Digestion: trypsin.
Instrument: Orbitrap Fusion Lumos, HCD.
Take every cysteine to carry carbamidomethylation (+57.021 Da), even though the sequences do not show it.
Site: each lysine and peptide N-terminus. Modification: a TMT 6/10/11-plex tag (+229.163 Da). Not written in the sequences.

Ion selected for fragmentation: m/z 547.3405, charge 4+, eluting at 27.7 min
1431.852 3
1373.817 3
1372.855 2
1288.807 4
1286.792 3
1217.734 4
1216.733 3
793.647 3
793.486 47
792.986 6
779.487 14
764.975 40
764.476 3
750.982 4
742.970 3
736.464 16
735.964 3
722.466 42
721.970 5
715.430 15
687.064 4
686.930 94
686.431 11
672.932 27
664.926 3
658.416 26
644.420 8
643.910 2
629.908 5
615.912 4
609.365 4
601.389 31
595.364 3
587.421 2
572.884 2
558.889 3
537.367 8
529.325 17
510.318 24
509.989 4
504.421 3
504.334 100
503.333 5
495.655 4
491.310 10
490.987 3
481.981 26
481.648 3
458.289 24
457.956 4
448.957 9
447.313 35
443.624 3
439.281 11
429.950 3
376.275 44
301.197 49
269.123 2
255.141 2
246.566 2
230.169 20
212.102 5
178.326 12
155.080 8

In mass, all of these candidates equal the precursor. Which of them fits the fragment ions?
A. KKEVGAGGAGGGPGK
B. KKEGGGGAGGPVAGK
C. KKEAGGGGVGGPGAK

Pick C, KKEAGGGGVGGPGAK. b and y ions that find a matching peak: 3 for A, 8 for B and 19 for C.

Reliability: secure
Peak annotations: y1 376.28 | y2 447.31 | y3 504.33 | y4 601.39 | y4^2 301.20 | y6 715.43 | b3^2 537.37 | b4^2 572.88 | b6^2 629.91 | b7^3 439.28 | b8 1372.86 | b8^2 686.93 | b8^3 458.29 | b9^2 736.46 | b9^3 491.31 | b10^2 764.98 | b10^3 510.32 | b11^2 793.49 | b11^3 529.33 | internal GP 155.08 | internal GGP 212.10 | internal GGPG 269.12 | cleaved tag 230.17